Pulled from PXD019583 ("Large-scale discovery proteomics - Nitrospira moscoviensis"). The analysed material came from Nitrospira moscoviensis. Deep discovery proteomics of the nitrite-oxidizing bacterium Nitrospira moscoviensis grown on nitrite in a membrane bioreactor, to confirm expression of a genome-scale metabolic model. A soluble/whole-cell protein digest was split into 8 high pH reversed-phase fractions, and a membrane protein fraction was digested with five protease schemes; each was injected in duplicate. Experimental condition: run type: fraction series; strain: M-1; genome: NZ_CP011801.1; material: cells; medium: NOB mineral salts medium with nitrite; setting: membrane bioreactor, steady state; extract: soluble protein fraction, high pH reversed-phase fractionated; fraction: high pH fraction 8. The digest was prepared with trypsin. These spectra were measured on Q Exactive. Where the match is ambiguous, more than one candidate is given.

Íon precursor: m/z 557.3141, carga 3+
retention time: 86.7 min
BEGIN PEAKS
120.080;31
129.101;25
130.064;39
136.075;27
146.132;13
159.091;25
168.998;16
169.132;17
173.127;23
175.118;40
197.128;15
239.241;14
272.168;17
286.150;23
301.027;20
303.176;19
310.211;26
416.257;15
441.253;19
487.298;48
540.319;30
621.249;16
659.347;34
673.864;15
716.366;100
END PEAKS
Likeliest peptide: VPVLMLTSLGGDALQR
Assignment confidence: firm, 99%
PTMs: none; Chemical formula: C73H128N20O22S; Calculated mass: 1668.9233 Da; Precursor mass error: -1.7 ppm; Intensity explained: 58%; Bond coverage: 8 of 15; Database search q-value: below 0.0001; From protein: Response regulatory domain-containing protein (NITMOv2_2694, A0A0K2GDS0); Organism: Nitrospira moscoviensis; Precursor neutral mass: 1668.920 Da; Order not fixed by the main ion series: V1-P2, V3-M5, L6-L9, G11-D12
Fragment matches: a2 = 169.132, y1 = 175.118, b2 = 197.128, y2-NH3 = 286.150, y2 = 303.176, int(PVL) = 310.211, y3 = 416.257, int(PVLM) = 441.253, y4 = 487.298, b5 = 540.319, y6 = 659.347, y7 = 716.366